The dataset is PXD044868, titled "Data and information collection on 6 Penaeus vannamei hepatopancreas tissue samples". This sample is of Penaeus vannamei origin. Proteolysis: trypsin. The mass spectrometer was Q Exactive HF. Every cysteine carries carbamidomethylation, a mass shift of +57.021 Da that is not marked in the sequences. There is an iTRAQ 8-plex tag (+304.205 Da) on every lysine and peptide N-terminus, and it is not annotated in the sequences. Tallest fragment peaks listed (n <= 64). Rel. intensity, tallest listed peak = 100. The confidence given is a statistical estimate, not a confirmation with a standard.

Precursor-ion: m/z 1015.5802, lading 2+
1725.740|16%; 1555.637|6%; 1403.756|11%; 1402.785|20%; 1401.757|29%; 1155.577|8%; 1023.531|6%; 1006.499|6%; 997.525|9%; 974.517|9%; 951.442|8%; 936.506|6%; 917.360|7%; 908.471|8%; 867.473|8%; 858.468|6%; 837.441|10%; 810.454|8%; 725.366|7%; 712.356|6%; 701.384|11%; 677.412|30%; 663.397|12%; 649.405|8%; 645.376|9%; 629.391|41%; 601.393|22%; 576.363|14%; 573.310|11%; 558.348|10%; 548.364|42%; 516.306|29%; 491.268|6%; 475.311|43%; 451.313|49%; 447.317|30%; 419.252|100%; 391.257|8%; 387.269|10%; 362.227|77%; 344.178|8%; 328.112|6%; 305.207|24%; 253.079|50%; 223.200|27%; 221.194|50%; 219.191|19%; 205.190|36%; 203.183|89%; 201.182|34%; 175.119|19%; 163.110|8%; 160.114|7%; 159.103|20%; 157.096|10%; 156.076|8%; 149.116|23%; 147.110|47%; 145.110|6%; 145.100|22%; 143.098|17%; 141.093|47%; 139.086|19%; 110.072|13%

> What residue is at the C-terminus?
K (lysine).

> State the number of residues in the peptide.
It has 13 residues.

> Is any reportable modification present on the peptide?
None to report.

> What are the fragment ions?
{"a1": 391.257, "b1": 419.252, "y1": 451.313, "b2": 516.306, "a3": 601.393, "b3": 629.391, "y3": 677.412, "y10++": 701.384, "y4": 837.441, "y5": 908.471, "y10": 1401.757}

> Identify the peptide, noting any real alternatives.
NPLPPVSLACPEK (prob. 95%)

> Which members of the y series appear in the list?
y1, y3, y4, y5 and y10.